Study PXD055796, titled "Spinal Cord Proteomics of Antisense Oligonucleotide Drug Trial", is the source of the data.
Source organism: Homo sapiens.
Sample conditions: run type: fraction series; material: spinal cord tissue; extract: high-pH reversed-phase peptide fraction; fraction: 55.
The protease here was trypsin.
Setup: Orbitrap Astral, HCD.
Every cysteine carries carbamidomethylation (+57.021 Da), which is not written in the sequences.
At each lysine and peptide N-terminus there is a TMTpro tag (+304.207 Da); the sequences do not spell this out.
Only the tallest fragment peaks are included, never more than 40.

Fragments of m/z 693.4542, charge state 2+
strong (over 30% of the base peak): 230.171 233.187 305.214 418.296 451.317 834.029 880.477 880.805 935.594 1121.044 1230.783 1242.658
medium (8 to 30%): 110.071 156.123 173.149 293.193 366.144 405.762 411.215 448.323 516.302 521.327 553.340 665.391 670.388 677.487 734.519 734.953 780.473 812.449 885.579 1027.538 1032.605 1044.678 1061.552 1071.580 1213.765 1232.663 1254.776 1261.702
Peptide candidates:
- LFSGILK (85%)
- IFSGLLK (10%)
These differ only by I and L, which have the same mass.
Mods: only the fixed ones
Elemental formula: C54[13C]14H114N10[15N]4O15
Theoretical neutral mass: 1384.8939 Da
Mass error: -0.1 ppm
Neutral mass: 1384.894 Da
Residues the ladder does not order: F2-S3
What each peak is for the first candidate:
451.32	y1
677.49	y3
734.52	y4
418.30	b1
935.59	b6
305.21	tag ion